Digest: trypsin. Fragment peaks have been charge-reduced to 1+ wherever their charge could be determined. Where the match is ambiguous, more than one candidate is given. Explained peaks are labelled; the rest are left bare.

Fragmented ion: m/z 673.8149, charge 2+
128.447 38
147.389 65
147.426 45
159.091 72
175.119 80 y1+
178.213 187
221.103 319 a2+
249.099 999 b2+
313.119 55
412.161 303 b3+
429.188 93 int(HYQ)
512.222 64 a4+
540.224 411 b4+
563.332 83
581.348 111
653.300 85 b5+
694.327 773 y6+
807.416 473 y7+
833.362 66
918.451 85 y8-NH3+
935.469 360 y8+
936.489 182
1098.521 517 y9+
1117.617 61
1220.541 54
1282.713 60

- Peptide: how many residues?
  It has 11 residues.

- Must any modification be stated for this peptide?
  Yes. Present: cyclisation to pyroglutamate on the N-terminus.

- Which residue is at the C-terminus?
  Arginine (R)

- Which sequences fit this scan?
  [Gln->pyro-Glu]-QHYQLGNNFSR
Estimated probability: 0.99
Lower-ranked matches: -

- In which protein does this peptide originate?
  Dedicator of cytokinesis protein 7 isoform X1 (LOC118273235, A0A9R0EWG3, Spodoptera frugiperda), residues 1430 to 1440 (shared; other genes: 3).

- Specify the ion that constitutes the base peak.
  m/z 249.099 is identified as b2+, representing the first 2 residues (QH), charge 1+.

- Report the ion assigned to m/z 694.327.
  m/z: 694.327 | Ion: y6+ | Description: the last 6 residues (GNNFSR), charge 1+

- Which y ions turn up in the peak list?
  y1, y6, y7, y8 and y9.